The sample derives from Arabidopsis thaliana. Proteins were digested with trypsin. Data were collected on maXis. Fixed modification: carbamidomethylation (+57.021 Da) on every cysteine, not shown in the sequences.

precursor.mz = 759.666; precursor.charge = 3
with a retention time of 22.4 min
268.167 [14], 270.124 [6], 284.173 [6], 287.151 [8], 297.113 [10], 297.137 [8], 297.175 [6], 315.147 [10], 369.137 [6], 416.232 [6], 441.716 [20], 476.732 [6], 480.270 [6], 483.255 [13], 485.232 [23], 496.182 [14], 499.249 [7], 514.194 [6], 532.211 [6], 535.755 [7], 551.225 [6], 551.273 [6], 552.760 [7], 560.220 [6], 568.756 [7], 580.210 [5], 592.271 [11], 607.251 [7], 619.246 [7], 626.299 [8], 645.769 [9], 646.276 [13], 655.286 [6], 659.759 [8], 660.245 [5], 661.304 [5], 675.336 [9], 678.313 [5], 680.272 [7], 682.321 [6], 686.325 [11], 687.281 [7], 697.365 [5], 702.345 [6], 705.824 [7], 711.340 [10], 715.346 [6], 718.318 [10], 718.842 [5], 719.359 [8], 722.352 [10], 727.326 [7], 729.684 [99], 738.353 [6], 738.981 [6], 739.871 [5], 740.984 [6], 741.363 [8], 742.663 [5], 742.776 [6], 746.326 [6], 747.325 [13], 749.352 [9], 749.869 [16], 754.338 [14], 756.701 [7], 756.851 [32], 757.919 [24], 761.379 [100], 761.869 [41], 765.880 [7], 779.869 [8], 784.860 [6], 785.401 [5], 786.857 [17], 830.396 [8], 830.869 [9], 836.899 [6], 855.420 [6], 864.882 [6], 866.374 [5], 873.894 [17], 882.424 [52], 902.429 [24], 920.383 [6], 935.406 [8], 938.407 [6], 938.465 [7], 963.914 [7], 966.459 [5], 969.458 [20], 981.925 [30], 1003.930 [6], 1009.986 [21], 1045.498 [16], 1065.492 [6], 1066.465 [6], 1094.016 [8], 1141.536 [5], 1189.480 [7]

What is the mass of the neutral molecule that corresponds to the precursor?
By the relation M = (m/z − 1.00728) × 3, M is 2275.976 Da.

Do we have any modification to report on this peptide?
Yes. Modification list: oxidation on M16.

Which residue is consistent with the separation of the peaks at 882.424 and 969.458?
They sit 87.034 apart, and that matches serine (S) (residue mass 87.032).

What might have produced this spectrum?
QWSESSNSTEATSPAM[Oxidation]SPAHR (confidence 99%)

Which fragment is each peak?
480.270	y4
882.424	y8
441.716	y8++
969.458	y9
485.232	y9++
535.755	y10++
1141.536	y11
686.325	y13++
786.857	y15++
873.894	y17++
938.407	y18++
981.925	y19++
315.147	b2
864.882	y17-H2O++
297.137	b2-H2O
514.194	b4-NH3
1189.480	b11-H2O
287.151	a2